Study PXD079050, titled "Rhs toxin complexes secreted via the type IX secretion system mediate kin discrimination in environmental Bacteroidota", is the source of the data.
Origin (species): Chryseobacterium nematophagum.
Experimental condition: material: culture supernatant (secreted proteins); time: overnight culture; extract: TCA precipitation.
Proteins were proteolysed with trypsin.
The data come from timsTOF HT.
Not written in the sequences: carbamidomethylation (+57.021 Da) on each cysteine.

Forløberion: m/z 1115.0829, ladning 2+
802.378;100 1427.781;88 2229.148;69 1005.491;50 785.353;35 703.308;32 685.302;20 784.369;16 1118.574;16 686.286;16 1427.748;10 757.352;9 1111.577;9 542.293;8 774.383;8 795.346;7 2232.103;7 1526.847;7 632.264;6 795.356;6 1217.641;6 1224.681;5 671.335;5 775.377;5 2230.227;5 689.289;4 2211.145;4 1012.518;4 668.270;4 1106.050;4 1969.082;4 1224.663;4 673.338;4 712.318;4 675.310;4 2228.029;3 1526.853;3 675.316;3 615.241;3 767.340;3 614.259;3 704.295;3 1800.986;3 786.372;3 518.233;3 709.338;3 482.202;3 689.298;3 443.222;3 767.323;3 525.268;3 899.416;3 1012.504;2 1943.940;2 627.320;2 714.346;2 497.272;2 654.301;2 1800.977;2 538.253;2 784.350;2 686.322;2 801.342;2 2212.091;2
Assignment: EMLGSNAVPIVLPIGAEEDFK - confident
Modifications: none | Formula: C100H161N23O32S | Theoretical neutral mass: 2228.1399 Da | Error: +5.1 ppm | Explained intensity: 77% | Backbone bonds with an ion: 11 of 20 | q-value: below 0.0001 | Organism: Chryseobacterium nematophagum | Observed mass: 2228.151 Da
Marked peaks:
802.378;100(b(8)) 1427.781;88(y(13)) 2229.148;69(parent) 1005.491;50(y(9)) 785.353;35(b(8)-NH3) 703.308;32(b(7)) 685.302;20(b(7)-H2O) 784.369;16(b(8)-H2O) 1118.574;16(y(10)) 686.286;16(b(7)-NH3) 1427.748;10(?) 757.352;9(?) 1111.577;9(b(11)) 542.293;8(?) 774.383;8(a(8)) 795.346;7(?) 2232.103;7(?) 1526.847;7(y(14)) 632.264;6(b(6)) 795.356;6(y(7)) 1217.641;6(y(11)) 1224.681;5(?) 671.335;5(?) 775.377;5(?) 2230.227;5(?) 689.289;4(?) 2211.145;4(?) 1012.518;4(b(10)) 668.270;4(?) 1106.050;4(?) 1969.082;4(y(19)) 1224.663;4(b(12)) 673.338;4(?) 712.318;4(?) 675.310;4(?) 2228.029;3(?) 1526.853;3(?) 675.316;3(a(7)) 615.241;3(b(6)-NH3) 767.340;3(?) 614.259;3(b(6)-H2O) 704.295;3(?) 1800.986;3(?) 786.372;3(?) 518.233;3(b(5)) 709.338;3(?) 482.202;3(?) 689.298;3(?) 443.222;3(?) 767.323;3(?) 525.268;3(?) 899.416;3(b(9)) 1012.504;2(?) 1943.940;2(?) 627.320;2(?) 714.346;2(?) 497.272;2(?) 654.301;2(?) 1800.977;2(?) 538.253;2(y(4)) 784.350;2(?) 686.322;2(?) 801.342;2(?) 2212.091;2(?)